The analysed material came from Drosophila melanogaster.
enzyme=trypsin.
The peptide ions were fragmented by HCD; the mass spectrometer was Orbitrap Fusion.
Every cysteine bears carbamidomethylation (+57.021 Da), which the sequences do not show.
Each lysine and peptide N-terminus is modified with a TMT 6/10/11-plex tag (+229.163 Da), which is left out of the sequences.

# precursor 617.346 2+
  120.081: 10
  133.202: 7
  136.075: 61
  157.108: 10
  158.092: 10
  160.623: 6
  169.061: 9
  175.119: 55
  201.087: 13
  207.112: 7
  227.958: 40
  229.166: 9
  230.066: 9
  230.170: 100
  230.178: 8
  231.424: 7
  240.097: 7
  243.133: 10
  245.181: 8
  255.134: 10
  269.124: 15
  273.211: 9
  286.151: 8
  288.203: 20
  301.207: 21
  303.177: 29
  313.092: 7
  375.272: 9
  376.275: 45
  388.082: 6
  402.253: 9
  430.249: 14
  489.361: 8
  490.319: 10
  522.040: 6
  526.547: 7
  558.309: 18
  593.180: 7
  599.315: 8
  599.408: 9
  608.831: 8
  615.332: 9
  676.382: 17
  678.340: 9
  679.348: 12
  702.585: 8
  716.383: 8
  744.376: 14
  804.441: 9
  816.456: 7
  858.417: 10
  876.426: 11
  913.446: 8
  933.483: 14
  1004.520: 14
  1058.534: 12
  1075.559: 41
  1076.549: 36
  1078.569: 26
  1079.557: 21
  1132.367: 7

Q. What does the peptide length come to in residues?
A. The peptide is 7 residues long.

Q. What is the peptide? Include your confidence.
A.
#1 AEQGENK: 0.99

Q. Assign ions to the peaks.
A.
376.275 y1
490.319 y2
676.382 y4
804.441 y5
933.483 y6
301.207 b1
430.249 b2
558.309 b3
615.332 b4
744.376 b5
858.417 b6
273.211 a1
402.253 a2
716.383 a5
608.831 prec-NH3 2+
230.170 tag ion

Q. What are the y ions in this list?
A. y1, y2, y4, y5 and y6.

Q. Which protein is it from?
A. Tropomyosin-1, isoforms 33/34 (Tm1, P49455), residues 183 to 189 (shared; other genes: 2).

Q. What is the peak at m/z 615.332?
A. m/z 615.332 corresponds to b4, i.e. the first 4 residues (AEQG), charge 1+.